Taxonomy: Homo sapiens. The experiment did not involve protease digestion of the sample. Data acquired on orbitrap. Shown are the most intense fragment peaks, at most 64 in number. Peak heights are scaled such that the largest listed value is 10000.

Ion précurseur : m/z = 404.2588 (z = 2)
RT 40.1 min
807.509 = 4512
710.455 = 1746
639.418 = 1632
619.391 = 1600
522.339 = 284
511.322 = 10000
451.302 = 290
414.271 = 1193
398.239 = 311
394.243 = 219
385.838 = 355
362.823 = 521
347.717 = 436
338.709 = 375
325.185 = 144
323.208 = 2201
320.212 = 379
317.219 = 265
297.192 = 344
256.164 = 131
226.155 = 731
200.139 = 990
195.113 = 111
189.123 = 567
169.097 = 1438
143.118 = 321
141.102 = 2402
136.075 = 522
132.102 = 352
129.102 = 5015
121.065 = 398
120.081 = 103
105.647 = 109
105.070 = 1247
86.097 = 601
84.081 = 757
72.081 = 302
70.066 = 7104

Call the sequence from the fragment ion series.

The precursor ion (m/z 404.2588, charge 2+) has a neutral mass of 806.503 Da.

Take water plus a proton (19.018) as the start and read the y series from the C-terminus:
y1 132.102: +113.084 = L/I
y2 189.123: +57.021 = G
y3 317.219: +128.096 = K
y4 414.271: +97.052 = P
y5 511.322: +97.051 = P
y6 639.418: +128.096 = K
y7 710.455: +71.037 = A
What is left from the last y ion to MH+: 97.06 = P

b ions read from the N-terminal end; the starting point is a proton (1.007):
b2 169.097: +168.090 = a mass that would fit A + P
b3 297.192: +128.095 = K
b4 394.243: +97.051 = P
b6 619.391: +225.148 = a mass that would fit K + P
Spacing between the final b ion and MH+ minus water: 170.11 = a mass that would fit A + V, or G + L/I

Peptide: PAKPPKGL | calculated mass: 806.501 Da. Note that the steps do not separate L from I.

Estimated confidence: confident
Ions assigned: [(70.066, "imm. P"), (84.081, "imm. K-NH3"), (86.097, "imm. L/I"), (132.102, "y_1"), (141.102, "a_2"), (169.097, "b_2"), (189.123, "y_2"), (195.113, "internal-PP"), (200.139, "internal-AK"), (226.155, "internal-KP"), (256.164, "y_5 2+"), (297.192, "b_3"), (317.219, "y_3"), (320.212, "y_6 2+"), (323.208, "internal-KPP"), (338.709, "b_7 2+"), (394.243, "b_4"), (414.271, "y_4"), (451.302, "internal-KPPK"), (511.322, "y_5"), (619.391, "b_6"), (639.418, "y_6"), (710.455, "y_7"), (807.509, "precursor")]